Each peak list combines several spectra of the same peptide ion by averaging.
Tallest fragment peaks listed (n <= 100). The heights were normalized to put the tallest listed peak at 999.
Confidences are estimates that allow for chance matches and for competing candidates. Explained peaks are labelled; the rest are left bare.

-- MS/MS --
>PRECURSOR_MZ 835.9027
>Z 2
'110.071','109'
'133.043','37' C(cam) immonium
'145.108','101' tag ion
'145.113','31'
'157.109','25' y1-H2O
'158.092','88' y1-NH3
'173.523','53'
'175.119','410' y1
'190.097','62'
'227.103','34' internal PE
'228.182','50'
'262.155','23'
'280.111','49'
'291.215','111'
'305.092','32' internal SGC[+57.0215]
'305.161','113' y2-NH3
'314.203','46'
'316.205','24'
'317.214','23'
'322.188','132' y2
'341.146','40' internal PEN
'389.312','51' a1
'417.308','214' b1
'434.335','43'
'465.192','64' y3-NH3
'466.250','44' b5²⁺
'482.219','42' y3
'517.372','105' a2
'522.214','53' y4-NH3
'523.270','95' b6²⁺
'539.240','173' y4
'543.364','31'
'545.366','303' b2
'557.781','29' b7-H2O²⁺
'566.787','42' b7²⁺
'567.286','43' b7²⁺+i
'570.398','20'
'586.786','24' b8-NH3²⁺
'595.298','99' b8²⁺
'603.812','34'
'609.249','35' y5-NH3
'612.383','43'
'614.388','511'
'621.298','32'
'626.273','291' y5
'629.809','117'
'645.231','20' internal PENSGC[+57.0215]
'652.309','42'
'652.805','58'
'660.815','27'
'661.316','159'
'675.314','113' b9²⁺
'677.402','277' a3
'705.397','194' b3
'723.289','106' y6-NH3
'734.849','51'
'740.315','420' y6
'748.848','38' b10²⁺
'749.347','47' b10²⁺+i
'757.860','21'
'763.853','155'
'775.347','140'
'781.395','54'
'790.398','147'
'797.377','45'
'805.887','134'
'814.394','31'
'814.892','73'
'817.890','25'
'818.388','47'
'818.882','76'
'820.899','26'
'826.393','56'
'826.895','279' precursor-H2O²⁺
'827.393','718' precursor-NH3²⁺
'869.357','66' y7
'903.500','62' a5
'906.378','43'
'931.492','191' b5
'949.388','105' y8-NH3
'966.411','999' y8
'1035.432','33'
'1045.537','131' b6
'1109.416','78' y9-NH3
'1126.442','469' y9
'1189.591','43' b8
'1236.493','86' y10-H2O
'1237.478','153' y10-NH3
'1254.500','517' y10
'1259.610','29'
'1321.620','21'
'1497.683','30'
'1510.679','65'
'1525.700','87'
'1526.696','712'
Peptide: [+144.1021]-K[+144.1021]QC[+57.0215]PENSGC[+57.0215]FR
Estimated probability: 0.99
Runners-up: none found
Mods: an iTRAQ 4-plex tag on the N-terminus, an iTRAQ 4-plex tag on K1, carbamidomethylation on C3 and carbamidomethylation on C9; Calculated mass: 1669.7908 Da; Explained intensity: 67%; Protein match: Merozoite surface protein 1 (MSP1, Q8I0U8); Species: Plasmodium falciparum

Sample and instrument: Sample from Plasmodium falciparum. Method used for fragmentation: HCD.